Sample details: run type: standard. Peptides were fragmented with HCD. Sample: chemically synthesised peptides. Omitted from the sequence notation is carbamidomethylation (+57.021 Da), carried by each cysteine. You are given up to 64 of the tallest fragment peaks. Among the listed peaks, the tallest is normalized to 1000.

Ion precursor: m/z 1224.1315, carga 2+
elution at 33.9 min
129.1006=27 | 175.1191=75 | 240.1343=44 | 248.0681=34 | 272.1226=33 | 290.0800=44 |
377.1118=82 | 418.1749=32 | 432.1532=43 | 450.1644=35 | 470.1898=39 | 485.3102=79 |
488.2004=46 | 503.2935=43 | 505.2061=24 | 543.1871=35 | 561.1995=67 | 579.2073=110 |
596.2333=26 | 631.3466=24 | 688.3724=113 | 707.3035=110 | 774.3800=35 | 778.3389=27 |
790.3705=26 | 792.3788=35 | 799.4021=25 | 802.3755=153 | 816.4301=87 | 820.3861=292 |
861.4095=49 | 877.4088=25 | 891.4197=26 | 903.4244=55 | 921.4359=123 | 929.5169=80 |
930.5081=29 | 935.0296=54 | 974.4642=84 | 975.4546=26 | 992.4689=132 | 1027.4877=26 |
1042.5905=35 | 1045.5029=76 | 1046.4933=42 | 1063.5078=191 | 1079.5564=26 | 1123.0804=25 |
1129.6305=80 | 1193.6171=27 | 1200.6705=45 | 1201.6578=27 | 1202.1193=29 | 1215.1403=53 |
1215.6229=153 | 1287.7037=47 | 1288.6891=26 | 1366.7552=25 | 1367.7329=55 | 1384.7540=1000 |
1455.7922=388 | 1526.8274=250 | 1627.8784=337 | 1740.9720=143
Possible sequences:
  TTSCEKLTAAPSASLLQGQSQIR - 99%
PTMs: only the fixed ones
Theoretical neutral mass: 2446.2486 Da
Share of listed intensity explained: 88%
Backbone bonds with an ion: 19 of 22
Measured neutral mass: 2446.248 Da
Order not fixed by the main ion series: S20-I22
Matched peaks:
y1: 175.1191
y4: 503.2935
y5: 631.3466
y6: 688.3724
y7: 816.4301
y8: 929.5169
y9: 1042.5905
y10: 1129.6305
y11: 1200.6705
y12: 1287.7037
y13: 1384.7540
y14: 1455.7922
y15: 1526.8274
y16: 1627.8784
y17: 1740.9720
y18++: 935.0296
y20++: 1079.5564
y21++: 1123.0804
b4: 450.1644
b5: 579.2073
b6: 707.3035
b7: 820.3861
b8: 921.4359
b9: 992.4689
b10: 1063.5078
y7-NH3: 799.4021
y13-H2O: 1366.7552
y13-NH3: 1367.7329
b3-H2O: 272.1226
b4-H2O: 432.1532
b5-H2O: 561.1995
b7-H2O: 802.3755
b8-H2O: 903.4244
b9-H2O: 974.4642
b9-NH3: 975.4546
b10-H2O: 1045.5029
b10-NH3: 1046.4933
p-NH3++: 1215.6229
internal AAP: 240.1343
internal SC: 248.0681
internal CE: 290.0800
internal SCE: 377.1118
internal CEK: 418.1749
internal SCEK: 505.2061